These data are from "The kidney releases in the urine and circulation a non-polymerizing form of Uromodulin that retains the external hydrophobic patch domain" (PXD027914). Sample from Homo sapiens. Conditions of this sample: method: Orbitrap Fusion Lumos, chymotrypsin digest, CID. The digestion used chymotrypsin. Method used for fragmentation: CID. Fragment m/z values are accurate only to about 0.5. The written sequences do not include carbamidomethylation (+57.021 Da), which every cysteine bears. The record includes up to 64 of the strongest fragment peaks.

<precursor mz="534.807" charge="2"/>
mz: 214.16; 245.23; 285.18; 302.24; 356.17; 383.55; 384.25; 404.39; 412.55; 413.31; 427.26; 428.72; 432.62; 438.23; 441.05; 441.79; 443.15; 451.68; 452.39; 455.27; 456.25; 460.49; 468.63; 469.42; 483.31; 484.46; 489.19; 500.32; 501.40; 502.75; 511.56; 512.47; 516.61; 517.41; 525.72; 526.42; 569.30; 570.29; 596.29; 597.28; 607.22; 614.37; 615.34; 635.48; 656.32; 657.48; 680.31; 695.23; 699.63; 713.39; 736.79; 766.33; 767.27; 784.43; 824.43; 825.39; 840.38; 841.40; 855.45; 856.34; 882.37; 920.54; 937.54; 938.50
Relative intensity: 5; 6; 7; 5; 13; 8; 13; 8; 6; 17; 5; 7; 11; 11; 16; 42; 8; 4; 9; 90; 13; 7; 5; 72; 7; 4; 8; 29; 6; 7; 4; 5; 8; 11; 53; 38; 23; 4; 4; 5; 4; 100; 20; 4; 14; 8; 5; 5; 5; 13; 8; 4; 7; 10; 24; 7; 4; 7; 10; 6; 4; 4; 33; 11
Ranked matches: {"NVAAVNSPALL": "99%"}
Calculated mass: 1067.5975 Da
Bond coverage: 8 of 10
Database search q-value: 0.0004
Neutral mass: 1067.599 Da
Order not shown by the fragments: N1-V2, P8-A9
Fragment matches:
214.16	b2+
245.23	y2+
285.18	b3+
356.17	b4+
413.31	y4+
427.26	a5+
438.23	b5-NH3+
455.27	b5+
456.25	b5+ 13C
500.32	y5+
501.40	y5+ 13C
525.72	parent-H2O++
569.30	b6+
570.29	b6+ 13C
596.29	y6-H2O+
597.28	y6-NH3+
614.37	y6+
615.34	y6+ 13C
656.32	b7+
657.48	b7+ 13C
713.39	y7+
784.43	y8+
824.43	b9+
825.39	b9+ 13C
855.45	y9+
856.34	y9+ 13C
920.54	b10-NH3+
937.54	b10+
938.50	b10+ 13C